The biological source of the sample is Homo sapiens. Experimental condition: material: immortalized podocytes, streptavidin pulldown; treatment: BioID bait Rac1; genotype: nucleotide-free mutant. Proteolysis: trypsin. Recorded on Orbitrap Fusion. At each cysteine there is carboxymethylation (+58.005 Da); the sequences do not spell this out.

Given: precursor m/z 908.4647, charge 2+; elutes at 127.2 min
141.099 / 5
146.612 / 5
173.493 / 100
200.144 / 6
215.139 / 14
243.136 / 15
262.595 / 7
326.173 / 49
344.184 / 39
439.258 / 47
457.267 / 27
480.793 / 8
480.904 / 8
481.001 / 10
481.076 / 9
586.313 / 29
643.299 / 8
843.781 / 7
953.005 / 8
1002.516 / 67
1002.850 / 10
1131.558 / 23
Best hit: (fo)-TITLEVEPSDTIENVK [weak]
Neutral mass: 1814.915 Da
Assigned peaks:
141.099 / 5 [unknown]
146.612 / 5 [unknown]
173.493 / 100 [unknown]
200.144 / 6 [unknown]
215.139 / 14 [a2]
243.136 / 15 [b2]
262.595 / 7 [unknown]
326.173 / 49 [b3-18]
344.184 / 39 [b3]
439.258 / 47 [b4-18]
457.267 / 27 [b4]
480.793 / 8 [unknown]
480.904 / 8 [unknown]
481.001 / 10 [unknown]
481.076 / 9 [unknown]
586.313 / 29 [b5]
643.299 / 8 [PSDTIE internal]
843.781 / 7 [unknown]
953.005 / 8 [unknown]
1002.516 / 67 [y9]
1002.850 / 10 [unknown]
1131.558 / 23 [y10]